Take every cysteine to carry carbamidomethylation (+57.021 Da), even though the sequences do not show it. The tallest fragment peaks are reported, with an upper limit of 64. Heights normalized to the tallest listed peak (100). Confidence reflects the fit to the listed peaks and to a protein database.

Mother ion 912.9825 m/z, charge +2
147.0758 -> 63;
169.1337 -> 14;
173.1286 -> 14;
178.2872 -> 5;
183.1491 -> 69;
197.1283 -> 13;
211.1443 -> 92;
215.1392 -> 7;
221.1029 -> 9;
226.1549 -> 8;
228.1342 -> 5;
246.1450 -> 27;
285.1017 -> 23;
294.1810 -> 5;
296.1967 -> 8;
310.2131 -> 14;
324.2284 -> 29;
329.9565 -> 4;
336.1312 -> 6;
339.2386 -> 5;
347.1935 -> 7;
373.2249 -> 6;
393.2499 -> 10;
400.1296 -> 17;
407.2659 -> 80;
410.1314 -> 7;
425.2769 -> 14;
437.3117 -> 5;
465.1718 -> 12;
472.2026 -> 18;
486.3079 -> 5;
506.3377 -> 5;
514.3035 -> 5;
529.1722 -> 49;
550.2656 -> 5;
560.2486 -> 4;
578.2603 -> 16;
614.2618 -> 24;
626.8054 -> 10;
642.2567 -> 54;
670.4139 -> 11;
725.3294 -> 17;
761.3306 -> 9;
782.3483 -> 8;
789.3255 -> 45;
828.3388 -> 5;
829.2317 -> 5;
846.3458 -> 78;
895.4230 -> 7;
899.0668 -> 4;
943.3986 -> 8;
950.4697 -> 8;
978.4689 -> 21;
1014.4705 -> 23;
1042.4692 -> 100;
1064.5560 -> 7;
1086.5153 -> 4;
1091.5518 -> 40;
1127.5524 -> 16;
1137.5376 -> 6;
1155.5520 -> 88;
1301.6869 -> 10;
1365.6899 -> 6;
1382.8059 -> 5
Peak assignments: y(1) at 147.0758; y(2) at 246.1450; y(3) at 347.1935; y(6) at 670.4139; b(2) at 285.1017; b(3) at 400.1296; b(4) at 529.1722; b(5) at 642.2567; b(6) at 789.3255; b(7) at 846.3458; b(8) at 943.3986; b(8)++ at 472.2026; b(9) at 1042.4692; b(10) at 1155.5520; b(11)++ at 626.8054; b(12) at 1365.6899; y(2)-H2O at 228.1342; b(2)-CH4SO at 221.1029; b(3)-CH4SO at 336.1312; b(4)-CH4SO at 465.1718; b(5)-CH4SO at 578.2603; b(6)-CH4SO at 725.3294; b(7)-CH4SO at 782.3483; b(7)-H2O at 828.3388; b(9)-CH4SO at 978.4689; b(10)-CH4SO at 1091.5518; b(10)-H2O at 1137.5376; b(12)-CH4SO at 1301.6869; a(5) at 614.2618; a(6) at 761.3306; a(9) at 1014.4705; a(10) at 1127.5524; internal-PV-CO at 169.1337; internal-LP-CO at 183.1491; internal-PV at 197.1283; internal-LP at 211.1443; internal-IT at 215.1392; internal-PVL at 310.2131; internal-LPI at 324.2284; internal-PVLP at 407.2659; internal-PIIT at 425.2769; internal-LPII at 437.3117
ID: M[+15.9949]HDEIFGPVLPIITVQ (prob. 0.99)
Modified residues: oxidation on M1 | Formula: C84H133N19O24S | Monoisotopic mass: 1823.9492 Da | Precursor error: +0.7 ppm | Bond coverage: 14 of 15 | Protein match: Aldehyde dehydrogenase (alh-4, A0A486WWU7) | Residues: 331-346 | Organism: Caenorhabditis elegans | Measured neutral mass: 1823.950 Da | Peptide ends: one end was not made by the enzyme | Residues the ladder does not order: M1-H2

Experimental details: Taxonomy: Caenorhabditis elegans. The sample: strain: syp-4::ha(ie29); gfp::cosa-1(meIs8); genotype: HA-tagged SYP-4, GFP-tagged COSA-1; material: meiotic nuclei from germline; time: young adult (48 hours after L1); medium: peptone-enriched nematode growth medium with E. coli OP50; treatment: bait: anti-HA antibody (SYP-4::HA); extract: anti-HA immunoprecipitation, in-gel digestion. Proteins were digested with chymotrypsin.